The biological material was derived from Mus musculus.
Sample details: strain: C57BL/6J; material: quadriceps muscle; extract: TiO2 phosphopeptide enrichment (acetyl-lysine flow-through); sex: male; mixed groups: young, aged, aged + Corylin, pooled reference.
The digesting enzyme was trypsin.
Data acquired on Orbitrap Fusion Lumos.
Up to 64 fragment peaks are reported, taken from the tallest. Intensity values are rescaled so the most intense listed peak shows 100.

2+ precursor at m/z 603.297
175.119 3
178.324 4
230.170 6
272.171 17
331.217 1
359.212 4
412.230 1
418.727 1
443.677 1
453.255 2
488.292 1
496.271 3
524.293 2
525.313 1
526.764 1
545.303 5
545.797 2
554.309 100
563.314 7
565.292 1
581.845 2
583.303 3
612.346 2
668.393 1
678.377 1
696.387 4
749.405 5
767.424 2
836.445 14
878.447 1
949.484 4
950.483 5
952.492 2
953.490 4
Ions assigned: 175.12 -> y1 | 272.17 -> y2 | 359.21 -> b1 | 496.27 -> b2 | 583.30 -> b3 | 696.39 -> b4 | 767.42 -> b5 | 412.23 -> y4-H3PO4 | 525.31 -> y5-H3PO4 | 612.35 -> y6-H3PO4 | 565.29 -> b3-H2O | 678.38 -> b4-H2O | 836.45 -> b6-H3PO4 | 418.73 -> b6-H3PO4++ | 331.22 -> a1 | 668.39 -> a4 | 554.31 -> p-H3PO4++ | 230.17 -> intact tag
Ranked matches:
* [+229.1629]-EHSLAS[+79.9663]PR | very strong, 99%
Modifications: a TMT 6/10/11-plex tag on the N-terminus and phosphorylation on S6 | Formula: C45[13C]4H82N14[15N]O18P | Measured neutral mass: 1204.579 Da